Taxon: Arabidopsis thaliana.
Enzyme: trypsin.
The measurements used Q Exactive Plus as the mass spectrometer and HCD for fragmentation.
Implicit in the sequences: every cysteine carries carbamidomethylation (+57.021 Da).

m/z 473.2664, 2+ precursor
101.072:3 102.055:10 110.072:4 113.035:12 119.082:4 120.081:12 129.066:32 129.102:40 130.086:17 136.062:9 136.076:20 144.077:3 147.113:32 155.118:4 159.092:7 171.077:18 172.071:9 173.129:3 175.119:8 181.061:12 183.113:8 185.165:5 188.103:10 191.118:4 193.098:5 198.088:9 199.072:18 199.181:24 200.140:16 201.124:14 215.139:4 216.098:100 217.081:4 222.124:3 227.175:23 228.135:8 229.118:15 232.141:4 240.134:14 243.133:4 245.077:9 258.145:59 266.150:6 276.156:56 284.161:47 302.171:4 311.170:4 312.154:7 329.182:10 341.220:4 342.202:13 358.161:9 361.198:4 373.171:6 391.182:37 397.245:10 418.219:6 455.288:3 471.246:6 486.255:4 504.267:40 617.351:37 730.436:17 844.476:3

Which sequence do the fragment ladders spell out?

Precursor at m/z 473.2664 and 2+, hence neutral mass 944.518 Da.

Start at 19.018 (water plus a proton) and follow the y series from the C-terminus:
y1 147.113: +128.095 = K
y2 276.156: +129.043 = E
y3 391.182: +115.026 = D
y4 504.267: +113.085 = L/I
y5 617.351: +113.084 = L/I
y6 730.436: +113.085 = L/I
y7 844.476: +114.040 = N
From the last y ion to the whole peptide (MH+): 101.05 = T

The b-ion series, read from the N-terminus, with a start of 1.007 (one proton):
b2 216.098: +215.091 = a gap (could be N + T, or Q + S, in either order)
b3 329.182: +113.084 = L/I

The matched peptide reads TNILLDEK and has a calculated mass of 944.518 Da. The steps do not tell L from I, so the letters chosen there are not shown by the ladders.

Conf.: 0.99
Fragment ions: {"102.055": "E immonium", "129.102": "y1-H2O", "130.086": "y1-NH3", "147.113": "y1", "188.103": "a2", "198.088": "b2-H2O", "199.072": "b2-NH3", "199.181": "int IL-CO", "200.140": "int NI-CO", "201.124": "int LD-CO", "216.098": "b2", "217.081": "int DE-CO", "227.175": "int IL", "228.135": "int NI", "229.118": "int LD", "245.077": "int DE", "258.145": "y2-H2O", "276.156": "y2", "311.170": "b3-H2O", "312.154": "b3-NH3", "329.182": "b3", "341.220": "int NIL", "342.202": "int LLD", "358.161": "int LDE", "373.171": "y3-H2O", "391.182": "y3", "455.288": "int ILLD", "471.246": "int LLDE", "486.255": "y4-H2O", "504.267": "y4", "617.351": "y5", "730.436": "y6", "844.476": "y7"}